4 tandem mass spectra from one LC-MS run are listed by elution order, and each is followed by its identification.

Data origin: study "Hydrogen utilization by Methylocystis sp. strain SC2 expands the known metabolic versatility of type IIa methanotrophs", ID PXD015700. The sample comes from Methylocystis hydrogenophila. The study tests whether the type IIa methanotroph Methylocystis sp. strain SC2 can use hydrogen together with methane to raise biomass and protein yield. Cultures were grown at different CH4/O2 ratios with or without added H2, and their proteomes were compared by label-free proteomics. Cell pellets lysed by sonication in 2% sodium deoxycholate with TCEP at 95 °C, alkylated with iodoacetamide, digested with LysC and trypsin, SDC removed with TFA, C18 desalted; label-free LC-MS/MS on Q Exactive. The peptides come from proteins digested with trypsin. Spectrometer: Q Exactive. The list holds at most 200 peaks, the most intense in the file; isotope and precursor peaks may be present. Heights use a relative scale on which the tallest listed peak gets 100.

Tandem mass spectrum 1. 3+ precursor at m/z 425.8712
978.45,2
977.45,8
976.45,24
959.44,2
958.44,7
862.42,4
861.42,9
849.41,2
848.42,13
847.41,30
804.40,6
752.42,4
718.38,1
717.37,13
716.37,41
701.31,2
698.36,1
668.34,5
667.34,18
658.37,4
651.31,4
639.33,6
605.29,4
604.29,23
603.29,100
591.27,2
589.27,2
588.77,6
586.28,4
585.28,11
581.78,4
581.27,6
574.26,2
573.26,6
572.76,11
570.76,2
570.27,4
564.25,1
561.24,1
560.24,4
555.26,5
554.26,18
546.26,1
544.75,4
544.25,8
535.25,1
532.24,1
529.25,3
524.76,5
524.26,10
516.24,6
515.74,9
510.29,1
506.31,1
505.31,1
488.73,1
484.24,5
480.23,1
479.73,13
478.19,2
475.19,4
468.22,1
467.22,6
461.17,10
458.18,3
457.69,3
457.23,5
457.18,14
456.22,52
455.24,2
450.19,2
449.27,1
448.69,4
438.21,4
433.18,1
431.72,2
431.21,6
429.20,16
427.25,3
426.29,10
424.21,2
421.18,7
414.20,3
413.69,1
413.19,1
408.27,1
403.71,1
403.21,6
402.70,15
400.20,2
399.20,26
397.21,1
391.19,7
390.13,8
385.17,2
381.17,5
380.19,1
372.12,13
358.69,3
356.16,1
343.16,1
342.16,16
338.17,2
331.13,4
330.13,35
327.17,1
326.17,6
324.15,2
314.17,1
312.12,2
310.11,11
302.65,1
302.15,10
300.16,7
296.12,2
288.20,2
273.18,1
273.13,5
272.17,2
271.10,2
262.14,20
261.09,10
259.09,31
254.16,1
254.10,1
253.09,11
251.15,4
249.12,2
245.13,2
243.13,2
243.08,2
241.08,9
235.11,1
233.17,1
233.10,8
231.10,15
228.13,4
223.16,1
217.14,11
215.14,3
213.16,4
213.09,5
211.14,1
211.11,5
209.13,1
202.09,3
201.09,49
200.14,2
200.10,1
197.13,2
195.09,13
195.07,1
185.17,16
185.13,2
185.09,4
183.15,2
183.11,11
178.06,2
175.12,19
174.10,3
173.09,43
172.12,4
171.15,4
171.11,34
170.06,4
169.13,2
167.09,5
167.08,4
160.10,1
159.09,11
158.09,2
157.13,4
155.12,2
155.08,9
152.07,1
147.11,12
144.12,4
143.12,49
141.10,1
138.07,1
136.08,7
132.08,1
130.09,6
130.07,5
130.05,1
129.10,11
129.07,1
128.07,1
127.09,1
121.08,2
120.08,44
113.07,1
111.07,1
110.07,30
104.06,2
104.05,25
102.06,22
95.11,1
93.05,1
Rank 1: VAEEMIFGHDK
Estimated probability: 0.99
Peaks accounted for: y5 at 603.29, y4 at 456.22, a2 at 143.12, int AE at 201.09, imm(F) at 120.08, int AE-CO at 173.09, y6 at 716.37, int AEE at 330.13, b2 at 171.11, int EE at 259.09, y7 at 847.41, imm(H) at 110.07, y3 at 399.20, imm(M) at 104.05, y8 at 976.45, y5 M+1 at 604.29, imm(E) at 102.06, y2 at 262.14, b4 at 429.20, int FGH at 342.16, int EE-CO at 231.10, int FGHD at 457.18, int GH at 195.09, y7 M+1 at 848.42, y8-H2O²⁺ at 479.73, int EEM-H2O at 372.12, y6 M+1 at 717.37, y1 at 147.11, int HD at 253.09, int GHD at 310.11, y5-H2O at 585.28, y1-H2O at 129.10, int MI-CO at 217.14, y5²⁺ at 302.15, int AEEM at 461.17, int EM at 261.09, int EE-H2O at 241.08, int EEM at 390.13, int EM-CO at 233.10, y9-H2O²⁺ at 544.25, b3 at 300.16, y8-H2O at 958.44, y1-NH3 at 130.09, y10²⁺ at 588.77, int GH-CO at 167.09, y9-H2O²⁺ M+1 at 544.75, b5 at 560.24, int AEE M+1 at 331.13, y5 M+2 at 605.29, y5-H2O M+1 at 586.28, a2 M+1 at 144.12, y4-H2O at 438.21, b2 M+1 at 172.12, y6²⁺ at 358.69, int AE-CO M+1 at 174.10, int AE M+1 at 202.09, y7²⁺ at 424.21, imm(F) M+1 at 121.08, int IFGH at 455.24, y8-H2O M+1 at 959.44, y3 M+1 at 400.20, y10²⁺ M+1 at 589.27, int MI at 245.13, int AEE-H2O at 312.12, int EM-H2O at 243.08, y5²⁺ M+1 at 302.65, y6-H2O at 698.36, y8²⁺ at 488.73, y8-H2O²⁺ M+1 at 480.23, int HD M+1 at 254.10, y6 M+2 at 718.38, int FGH M+1 at 343.16, a5 at 532.24, y3²⁺ at 200.10, imm(H) M+1 at 111.07

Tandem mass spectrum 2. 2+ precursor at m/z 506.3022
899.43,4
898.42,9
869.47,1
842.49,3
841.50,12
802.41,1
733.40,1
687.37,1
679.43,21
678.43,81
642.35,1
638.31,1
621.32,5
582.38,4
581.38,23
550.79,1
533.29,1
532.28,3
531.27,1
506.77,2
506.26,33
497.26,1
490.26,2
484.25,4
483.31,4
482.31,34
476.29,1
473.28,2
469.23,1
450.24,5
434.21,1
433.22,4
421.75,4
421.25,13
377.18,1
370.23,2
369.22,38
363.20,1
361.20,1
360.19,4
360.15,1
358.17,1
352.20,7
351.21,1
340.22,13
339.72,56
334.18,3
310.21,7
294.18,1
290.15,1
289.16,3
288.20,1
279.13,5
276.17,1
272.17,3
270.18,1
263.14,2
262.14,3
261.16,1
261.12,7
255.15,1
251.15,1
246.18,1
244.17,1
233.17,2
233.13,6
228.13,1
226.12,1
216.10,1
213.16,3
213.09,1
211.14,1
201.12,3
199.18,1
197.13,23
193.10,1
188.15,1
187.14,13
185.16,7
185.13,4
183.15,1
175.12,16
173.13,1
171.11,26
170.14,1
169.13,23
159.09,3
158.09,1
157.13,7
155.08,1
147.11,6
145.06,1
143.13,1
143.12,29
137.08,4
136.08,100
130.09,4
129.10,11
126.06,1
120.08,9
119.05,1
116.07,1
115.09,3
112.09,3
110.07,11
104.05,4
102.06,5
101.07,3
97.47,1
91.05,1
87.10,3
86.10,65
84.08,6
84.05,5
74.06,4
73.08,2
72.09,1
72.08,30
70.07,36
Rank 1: AVYPVLPPR
Estimated probability: 0.99
Peaks accounted for: imm(Y) at 136.08, y6 at 678.43, imm(L/I) at 86.10, y6²⁺ at 339.72, y3 at 369.22, imm(P) at 70.07, y4 at 482.31, imm(V) at 72.08, a2 at 143.12, b2 at 171.11, int PV at 197.13, int PV-CO at 169.13, y5 at 581.38, y6 M+1 at 679.43, y1 at 175.12, y7²⁺ at 421.25, y6²⁺ M+1 at 340.22, int VL-CO at 185.16, int PVL at 310.21, y3-NH3 at 352.20, int YP at 261.12, int YP-CO at 233.13, y7²⁺ M+1 at 421.75, imm(Y) M+1 at 137.08, y5 M+1 at 582.38, int VYP at 360.19, y4 M+1 at 483.31, imm(L/I) M+1 at 87.10, int VL at 213.16, b3 at 334.18, imm(R-NH3) at 112.09, y2 at 272.17, int YPVL at 473.28, y3 M+1 at 370.23, imm(V) M+1 at 73.08, int LP-CO at 183.15, int LP at 211.14, int VYP M+1 at 361.20, y3-H2O at 351.21, y1-NH3 at 158.09, int PV-CO M+1 at 170.14, y2-NH3 at 255.15

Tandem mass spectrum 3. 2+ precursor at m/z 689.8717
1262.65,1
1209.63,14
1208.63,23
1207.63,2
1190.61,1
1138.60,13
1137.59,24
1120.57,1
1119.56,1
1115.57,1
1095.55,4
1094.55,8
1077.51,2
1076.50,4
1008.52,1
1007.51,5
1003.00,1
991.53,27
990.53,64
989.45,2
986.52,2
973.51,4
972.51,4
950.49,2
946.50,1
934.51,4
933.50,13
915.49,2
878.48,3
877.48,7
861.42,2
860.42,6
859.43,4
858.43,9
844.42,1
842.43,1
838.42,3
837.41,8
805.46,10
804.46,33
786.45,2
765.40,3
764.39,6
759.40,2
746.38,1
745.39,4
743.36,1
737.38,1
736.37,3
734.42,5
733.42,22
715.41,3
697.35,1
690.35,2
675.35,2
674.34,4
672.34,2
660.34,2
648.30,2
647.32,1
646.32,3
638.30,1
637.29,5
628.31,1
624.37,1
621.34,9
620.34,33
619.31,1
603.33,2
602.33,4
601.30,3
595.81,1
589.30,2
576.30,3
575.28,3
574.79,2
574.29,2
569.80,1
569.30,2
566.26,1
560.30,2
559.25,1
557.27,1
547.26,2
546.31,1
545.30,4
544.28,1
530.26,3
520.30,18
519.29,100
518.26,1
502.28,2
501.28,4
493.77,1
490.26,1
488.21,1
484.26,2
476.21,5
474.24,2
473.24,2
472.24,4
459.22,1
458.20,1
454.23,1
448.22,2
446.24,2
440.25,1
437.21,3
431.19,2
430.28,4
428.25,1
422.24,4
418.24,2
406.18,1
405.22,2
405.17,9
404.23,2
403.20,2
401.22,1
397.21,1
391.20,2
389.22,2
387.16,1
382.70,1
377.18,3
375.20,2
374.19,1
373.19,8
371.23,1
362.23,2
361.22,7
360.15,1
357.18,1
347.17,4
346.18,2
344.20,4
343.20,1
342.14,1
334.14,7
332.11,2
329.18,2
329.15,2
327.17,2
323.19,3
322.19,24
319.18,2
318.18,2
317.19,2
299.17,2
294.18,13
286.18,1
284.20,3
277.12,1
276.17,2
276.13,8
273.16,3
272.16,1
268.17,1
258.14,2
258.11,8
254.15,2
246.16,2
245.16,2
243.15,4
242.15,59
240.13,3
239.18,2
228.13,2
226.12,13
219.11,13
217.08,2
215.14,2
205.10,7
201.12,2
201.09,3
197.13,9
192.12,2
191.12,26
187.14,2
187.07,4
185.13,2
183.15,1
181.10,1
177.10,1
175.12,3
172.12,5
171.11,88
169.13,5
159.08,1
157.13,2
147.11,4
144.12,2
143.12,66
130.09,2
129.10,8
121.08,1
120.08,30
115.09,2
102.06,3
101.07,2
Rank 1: AVAFGEALTPQFK
Estimated probability: 0.99
Peaks accounted for: y4 at 519.29, b2 at 171.11, a2 at 143.12, y9 at 990.53, b3 at 242.15, y5 at 620.34, y7 at 804.46, imm(F) at 120.08, y9 M+1 at 991.53, int AF-CO at 191.12, y10 at 1137.59, y11 at 1208.63, y6 at 733.42, y4 M+1 at 520.30, y11 M+1 at 1209.63, y8 at 933.50, int PQ at 226.12, y10 M+1 at 1138.60, int AF at 219.11, y2 at 294.18, y7 M+1 at 805.46, int LT-H2O at 197.13, y5 M+1 at 621.34, int QF at 276.13, y1-H2O at 129.10, int PQF at 373.19, int GEA at 258.11, int FGE at 334.14, a4 at 361.22, int FG at 205.10, y6 M+1 at 734.42, b2 M+1 at 172.12, y1 at 147.11, y9-H2O at 972.51, int GE at 187.07, y8 M+1 at 934.51, y5-H2O at 602.33, b3 M+1 at 243.15, y9-H2O M+1 at 973.51, y4-H2O at 501.28, y3 at 422.24, y6-H2O at 715.41, imm(E) at 102.06, b7 at 646.32, b6 at 575.28, int EA at 201.09, y1-NH3 at 130.09, int VAF at 318.18, a2 M+1 at 144.12, b4 at 389.22, int LT-CO at 187.14, b5 at 446.24, y8-H2O at 915.49, imm(Q) at 101.07, int LT at 215.14, int AF-CO M+1 at 192.12, y7-H2O at 786.45, int TPQF at 474.24, y10-H2O²⁺ at 560.30, y3-H2O at 404.23, a5 at 418.24, a4 M+1 at 362.23, y5-H2O M+1 at 603.33, y3-NH3 at 405.22, y2-H2O at 276.17, int VAFG at 375.20, int TPQ at 327.17, b8 at 759.40, y10²⁺ at 569.30, y11-H2O at 1190.61, b9-H2O at 842.43, y10²⁺ M+1 at 569.80, b6-H2O at 557.27, int GE-CO at 159.08, int ALT at 286.18, int ALT-H2O at 268.17, int FG-CO at 177.10, imm(F) M+1 at 121.08, int PQF M+1 at 374.19, int LTPQ at 440.25, b7-H2O at 628.31, b7 M+1 at 647.32, y11-H2O²⁺ at 595.81
Another precursor seems to contribute: IAAEHLEIISEDAEDLAAR, charge 3, m/z 689.35; its peaks: y1 at 175.12, b2 at 185.13, y2 at 246.16, y3 at 317.19, y4 at 430.28, y5 at 545.30, y6 at 674.34, y7 at 745.39, b7 at 764.39, b8 at 877.48, y9 at 989.45

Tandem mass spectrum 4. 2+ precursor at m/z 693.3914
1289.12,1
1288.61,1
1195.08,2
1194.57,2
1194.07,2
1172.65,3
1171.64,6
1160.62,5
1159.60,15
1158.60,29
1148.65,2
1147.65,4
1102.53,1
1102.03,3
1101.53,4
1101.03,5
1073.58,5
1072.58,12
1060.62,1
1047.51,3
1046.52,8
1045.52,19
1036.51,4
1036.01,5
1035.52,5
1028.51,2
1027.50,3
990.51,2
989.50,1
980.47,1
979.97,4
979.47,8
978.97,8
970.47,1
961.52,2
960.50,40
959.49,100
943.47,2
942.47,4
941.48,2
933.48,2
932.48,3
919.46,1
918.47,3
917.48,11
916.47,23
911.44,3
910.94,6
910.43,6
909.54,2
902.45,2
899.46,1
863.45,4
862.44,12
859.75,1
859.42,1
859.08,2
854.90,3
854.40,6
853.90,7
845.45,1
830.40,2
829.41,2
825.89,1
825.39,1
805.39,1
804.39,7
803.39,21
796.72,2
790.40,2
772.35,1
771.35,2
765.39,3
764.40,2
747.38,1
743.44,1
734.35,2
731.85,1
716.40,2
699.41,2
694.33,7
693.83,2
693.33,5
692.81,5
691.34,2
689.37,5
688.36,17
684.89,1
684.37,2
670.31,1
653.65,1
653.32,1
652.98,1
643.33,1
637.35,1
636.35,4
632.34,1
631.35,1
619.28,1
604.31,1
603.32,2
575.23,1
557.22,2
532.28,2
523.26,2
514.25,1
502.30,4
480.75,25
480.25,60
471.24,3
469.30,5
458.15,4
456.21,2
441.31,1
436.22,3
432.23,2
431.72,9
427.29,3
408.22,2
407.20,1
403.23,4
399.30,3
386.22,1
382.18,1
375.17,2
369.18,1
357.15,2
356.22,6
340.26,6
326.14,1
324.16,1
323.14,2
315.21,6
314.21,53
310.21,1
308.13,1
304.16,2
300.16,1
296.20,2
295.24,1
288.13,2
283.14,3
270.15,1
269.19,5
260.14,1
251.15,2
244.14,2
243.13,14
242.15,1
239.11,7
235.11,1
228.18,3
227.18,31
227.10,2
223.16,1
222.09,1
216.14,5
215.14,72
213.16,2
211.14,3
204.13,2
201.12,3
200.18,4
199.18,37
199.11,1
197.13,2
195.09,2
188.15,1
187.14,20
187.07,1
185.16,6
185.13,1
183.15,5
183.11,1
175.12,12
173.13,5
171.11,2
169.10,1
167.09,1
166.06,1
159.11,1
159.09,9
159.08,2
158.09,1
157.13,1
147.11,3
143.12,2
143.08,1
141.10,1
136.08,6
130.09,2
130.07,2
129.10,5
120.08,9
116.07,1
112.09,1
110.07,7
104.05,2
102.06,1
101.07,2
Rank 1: TLVIPPELGYGAR
Estimated probability: 0.99
Peaks accounted for: y9 at 959.49, b2 at 215.14, y9²⁺ at 480.25, b3 at 314.21, y9 M+1 at 960.50, y9²⁺ M+1 at 480.75, a2 at 187.14, int EL at 243.13, y8 at 862.44, y10 at 1072.58, y1 at 175.12, y8²⁺ at 431.72, int LV-CO at 185.16, imm(Y) at 136.08, y11 at 1171.64, b3 M+1 at 315.21, int IP-CO at 183.15, y10 M+1 at 1073.58, b2 M+1 at 216.14, y9-NH3 at 942.47, y8 M+1 at 863.45, y6 at 636.35, b4 at 427.29, y7 at 765.39, y11 M+1 at 1172.65, a4 at 399.30, int IP at 211.14, y9-H2O²⁺ at 471.24, int LV at 213.16, y9-NH3 M+1 at 943.47, int LG-CO at 143.12, y8²⁺ M+1 at 432.23, y5 at 523.26, int PE at 227.10, int LG at 171.11, b2-H2O at 197.13, int EL M+1 at 244.14, y9-H2O at 941.48, b3-H2O at 296.20, a2 M+1 at 188.15, y1-NH3 at 158.09, int PE-CO at 199.11, imm(E) at 102.06, imm(R-NH3) at 112.09, y7-H2O at 747.38, int PPE at 324.16, int VIP at 310.21, int ELG at 300.16